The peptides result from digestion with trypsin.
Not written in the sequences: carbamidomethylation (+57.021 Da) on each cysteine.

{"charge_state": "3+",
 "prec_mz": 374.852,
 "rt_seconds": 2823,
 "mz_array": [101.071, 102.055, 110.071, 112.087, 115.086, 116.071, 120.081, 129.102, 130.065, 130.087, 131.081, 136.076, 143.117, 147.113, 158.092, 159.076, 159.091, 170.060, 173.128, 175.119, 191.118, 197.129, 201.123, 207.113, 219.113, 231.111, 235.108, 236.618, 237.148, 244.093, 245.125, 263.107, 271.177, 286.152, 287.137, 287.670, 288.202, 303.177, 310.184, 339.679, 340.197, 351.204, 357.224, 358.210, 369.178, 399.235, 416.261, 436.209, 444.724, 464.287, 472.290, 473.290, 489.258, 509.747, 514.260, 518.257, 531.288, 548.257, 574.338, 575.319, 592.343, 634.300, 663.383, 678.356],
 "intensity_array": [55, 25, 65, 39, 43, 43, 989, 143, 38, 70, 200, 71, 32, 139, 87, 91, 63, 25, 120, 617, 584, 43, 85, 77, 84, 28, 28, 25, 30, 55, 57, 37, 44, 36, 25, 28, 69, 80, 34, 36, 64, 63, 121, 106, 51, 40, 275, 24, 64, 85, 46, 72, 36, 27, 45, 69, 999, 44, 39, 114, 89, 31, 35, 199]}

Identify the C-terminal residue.
Arginine, written R.

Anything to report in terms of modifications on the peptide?
Modifications to report: none.

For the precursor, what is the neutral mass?
1121.534 Da, i.e. (m/z − 1.00728) × 3.

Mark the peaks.
* 101.071 = Imm-Q
* 102.055 = Imm-E
* 112.087 = Imm-R-NH3
* 120.081 = Imm-F
* 158.092 = y1-NH3
* 159.091 = Imm-W
* 175.119 = y1
* 207.113 = a2
* 235.108 = b2
* 236.618 = y3-NH3(2+)
* 286.152 = y2-NH3
* 303.177 = y2
* 369.178 = precursor-NH3(3+)
* 436.209 = y6-NH3(2+)
* 444.724 = y6(2+)
* 489.258 = y3
* 509.747 = y7-NH3(2+)
* 518.257 = y7(2+)
* 634.300 = b5

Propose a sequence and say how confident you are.
SFRENWQR (prob. 99%)
Likely also present: SAQLGFK, 2+, precursor 375.71. Ions: y1 147.113, b2 159.076, b3 287.137, y3 351.204, y4 464.287, y5 592.343, y6 663.383